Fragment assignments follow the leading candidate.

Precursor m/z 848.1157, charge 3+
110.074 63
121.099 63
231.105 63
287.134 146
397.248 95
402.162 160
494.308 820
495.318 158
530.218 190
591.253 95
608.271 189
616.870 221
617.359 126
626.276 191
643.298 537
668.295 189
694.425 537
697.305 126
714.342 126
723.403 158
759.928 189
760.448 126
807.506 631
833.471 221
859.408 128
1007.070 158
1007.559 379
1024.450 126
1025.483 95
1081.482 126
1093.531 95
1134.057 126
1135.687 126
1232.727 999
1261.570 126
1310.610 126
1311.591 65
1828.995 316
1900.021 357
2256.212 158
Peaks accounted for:
y4 494.308
y6 +TV 694.425
y7 +L 807.506
y10 +SQL 1135.687
y11 +P 1232.727
y11^2 616.870
y14^2 +GQT 759.928
y15^2 +F 833.471
y16 +Y 1828.995
y17 +A 1900.021
y18^2 +I 1007.070
y20 +DQ 2256.212
b3 +ASQ 287.134
b4 +D 402.162
b5 +Q 530.218
b6 +I 643.298
b7 +A 714.342
b10 +YFG 1081.482
b12 +QT 1310.610
b6-NH3 626.276
b7-NH3 697.305
b8-H2O 859.408
imm(H) 110.074
Likeliest peptide: ASQDQIAYFGQTPSQLLTVPHLK
Match confidence: very high
Other candidates: nothing close
Molecular formula: C115H180N30O35 | Calculated mass: 2541.3227 Da | Mass error: +1.0 ppm | Share of listed intensity explained: 75% | Bonds covered: 13 of 22 | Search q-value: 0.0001 | Source protein: BEACH domain-containing protein (CEY00_Acc14608, A0A2R6QSA9) | Protein's organism: Actinidia chinensis | Observed mass: 2541.325 Da

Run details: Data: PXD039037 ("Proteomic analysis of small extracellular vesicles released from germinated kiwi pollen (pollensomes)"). Organism: Actinidia chinensis. The sample: material: extracellular vesicles from pollen; treatment: germinated pollen; medium: germination medium (10% sucrose, boric acid, calcium nitrate). Proteolytic enzyme: trypsin. MS used: TripleTOF 6600.